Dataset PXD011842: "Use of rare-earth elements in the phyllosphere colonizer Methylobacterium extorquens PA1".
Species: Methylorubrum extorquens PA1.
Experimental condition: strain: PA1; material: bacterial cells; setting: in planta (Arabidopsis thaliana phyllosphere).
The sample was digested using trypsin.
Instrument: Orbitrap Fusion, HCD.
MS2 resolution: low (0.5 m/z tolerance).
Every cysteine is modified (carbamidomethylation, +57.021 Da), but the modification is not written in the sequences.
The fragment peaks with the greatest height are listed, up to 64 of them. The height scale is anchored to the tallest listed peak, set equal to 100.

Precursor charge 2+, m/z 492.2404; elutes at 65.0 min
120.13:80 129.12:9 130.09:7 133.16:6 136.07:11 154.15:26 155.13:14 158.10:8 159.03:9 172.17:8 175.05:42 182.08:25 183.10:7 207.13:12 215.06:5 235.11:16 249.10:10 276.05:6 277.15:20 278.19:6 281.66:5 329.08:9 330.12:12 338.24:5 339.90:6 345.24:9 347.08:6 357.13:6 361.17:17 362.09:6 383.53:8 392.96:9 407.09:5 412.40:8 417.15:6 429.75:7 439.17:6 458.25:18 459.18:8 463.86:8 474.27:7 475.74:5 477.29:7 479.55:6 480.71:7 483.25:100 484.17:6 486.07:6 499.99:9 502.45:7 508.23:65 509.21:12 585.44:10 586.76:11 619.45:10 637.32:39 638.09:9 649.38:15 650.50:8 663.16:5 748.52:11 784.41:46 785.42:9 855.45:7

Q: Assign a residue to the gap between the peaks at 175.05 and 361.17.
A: The gap equals 186.12 and corresponds to tryptophan (W), which has a residue mass of 186.08.

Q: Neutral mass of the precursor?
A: Subtract 1.00728 from the m/z and multiply the result by 2: 982.466 Da.

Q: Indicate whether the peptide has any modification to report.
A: The answer is no.

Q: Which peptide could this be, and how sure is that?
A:
1) QAFEFWR (0.99)

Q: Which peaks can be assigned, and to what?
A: 120.13 imm. F, 158.10 y1-NH3+, 159.03 imm. W, 172.17 a2+, 175.05 y1+, 182.08 b2-H2O+, 329.08 b3-H2O+, 330.12 b3-NH3+, 347.08 b3+, 361.17 y2+, 392.96 y5++, 458.25 b4-H2O+, 483.25 precursor-H2O++, 508.23 y3+, 509.21 y3+ M+1, 637.32 y4+, 784.41 y5+, 785.42 y5+ M+1, 855.45 y6+

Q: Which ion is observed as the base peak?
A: The peak at m/z 483.25 is assigned to precursor-H2O++, which represents the whole peptide after loss of water.

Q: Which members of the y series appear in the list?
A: y1, y2, y3, y4, y5 and y6.

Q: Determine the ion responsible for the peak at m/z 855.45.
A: What appears at m/z 855.45 is y6+, namely the last 6 residues (AFEFWR), charge 1+.

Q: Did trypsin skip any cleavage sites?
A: Zero missed sites.